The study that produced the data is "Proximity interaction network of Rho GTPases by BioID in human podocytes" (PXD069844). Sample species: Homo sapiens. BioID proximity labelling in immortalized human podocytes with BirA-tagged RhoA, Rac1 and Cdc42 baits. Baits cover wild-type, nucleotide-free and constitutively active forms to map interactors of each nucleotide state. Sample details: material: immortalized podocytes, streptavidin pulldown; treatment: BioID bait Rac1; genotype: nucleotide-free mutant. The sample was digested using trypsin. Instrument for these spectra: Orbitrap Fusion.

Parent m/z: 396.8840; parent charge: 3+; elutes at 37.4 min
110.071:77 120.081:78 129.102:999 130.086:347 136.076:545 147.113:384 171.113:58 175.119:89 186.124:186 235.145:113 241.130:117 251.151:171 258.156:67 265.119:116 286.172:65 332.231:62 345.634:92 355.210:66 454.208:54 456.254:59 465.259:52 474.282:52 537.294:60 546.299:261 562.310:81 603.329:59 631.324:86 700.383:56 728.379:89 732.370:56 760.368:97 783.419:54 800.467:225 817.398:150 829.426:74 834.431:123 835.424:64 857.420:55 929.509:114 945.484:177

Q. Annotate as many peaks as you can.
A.
y1 +K: 147.113
y3 +GK: 332.231
y7: 834.431
y9²⁺ +TR: 546.299
b3 +PTR: 355.210
b6 +PFE: 728.379
b7 +E: 857.420
y1-H2O: 129.102
y1-NH3: 130.086
y9-H2O²⁺: 537.294
a2: 171.113
a6: 700.383
a7: 829.426
imm. F: 120.081

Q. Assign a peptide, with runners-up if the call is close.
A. PTRPFEEGKK [0.99]